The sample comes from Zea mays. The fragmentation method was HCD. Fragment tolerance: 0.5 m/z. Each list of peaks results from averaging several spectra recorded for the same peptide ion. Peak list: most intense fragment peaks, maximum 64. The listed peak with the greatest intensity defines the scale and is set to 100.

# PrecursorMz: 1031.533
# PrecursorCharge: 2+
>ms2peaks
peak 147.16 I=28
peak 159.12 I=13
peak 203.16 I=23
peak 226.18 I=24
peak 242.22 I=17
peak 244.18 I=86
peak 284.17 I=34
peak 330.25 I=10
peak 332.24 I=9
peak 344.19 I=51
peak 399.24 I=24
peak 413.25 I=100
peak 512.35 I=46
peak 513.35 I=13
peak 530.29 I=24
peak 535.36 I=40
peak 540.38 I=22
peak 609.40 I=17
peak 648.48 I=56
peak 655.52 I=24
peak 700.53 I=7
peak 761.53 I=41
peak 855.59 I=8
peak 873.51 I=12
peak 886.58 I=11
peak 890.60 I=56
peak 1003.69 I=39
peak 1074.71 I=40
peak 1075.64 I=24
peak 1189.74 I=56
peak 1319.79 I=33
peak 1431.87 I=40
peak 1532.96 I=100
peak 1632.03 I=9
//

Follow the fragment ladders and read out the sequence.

With a charge of 2+, the precursor at m/z 1031.533 amounts to 2061.051 Da as a neutral molecule.

Series: y; read from: C-terminus; start: water plus a proton (19.018):
y1 147.16: +128.14 = K/Q
y2 244.18: +97.02 = P
y4 535.36: +291.18 = a gap that could be K/Q + Y
y5 648.48: +113.12 = L/I
y6 761.53: +113.05 = L/I
y7 890.60: +129.07 = E
y8 1003.69: +113.09 = L/I
y9 1074.71: +71.02 = A
y10 1189.74: +115.03 = D
y12 1431.87: +242.13 = a gap that could be E + L/I, or K/Q + N
y13 1532.96: +101.09 = T
y14 1632.03: +99.07 = V
Beyond the last y ion, up to the whole peptide (MH+): 430.03 = an unresolved gap

Series: b; read from: N-terminus; start: a proton (1.007):
b ion 344.19: +343.18 = an unresolved gap
b ion 530.29: +186.10 = a gap that could be W, or A + D, or E + G, or S + V
b ion 873.51: +343.22 = an unresolved gap

Joining the ladders at b 344.19 and y 1632.03: 86.85 = S

Combined: [343.18 Da]SVT[242.13 Da]DALELL[291.18 Da]P(K/Q). These steps give only the mass of each gap. Each L may be isoleucine.

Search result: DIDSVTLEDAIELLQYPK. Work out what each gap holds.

The gap of 343.18 is DID, calculated 343.138.
The gap of 242.13 is LE, calculated 242.127.
The gap of 291.18 is QY, calculated 291.122.
The peptide's calculated mass is 2061.052 Da.

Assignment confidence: near certain
Peaks accounted for:
* 147.16 = y1
* 226.18 = y2-H2O
* 244.18 = y2
* 344.19 = b3
* 413.25 = b4-H2O
* 512.35 = b5-H2O
* 513.35 = b5-H2O+i
* 530.29 = b5
* 535.36 = y4
* 648.48 = y5
* 761.53 = y6
* 855.59 = b8-H2O
* 873.51 = b8
* 890.60 = y7
* 1003.69 = y8
* 1074.71 = y9
* 1075.64 = y9+i
* 1189.74 = y10
* 1431.87 = y12
* 1532.96 = y13
* 1632.03 = y14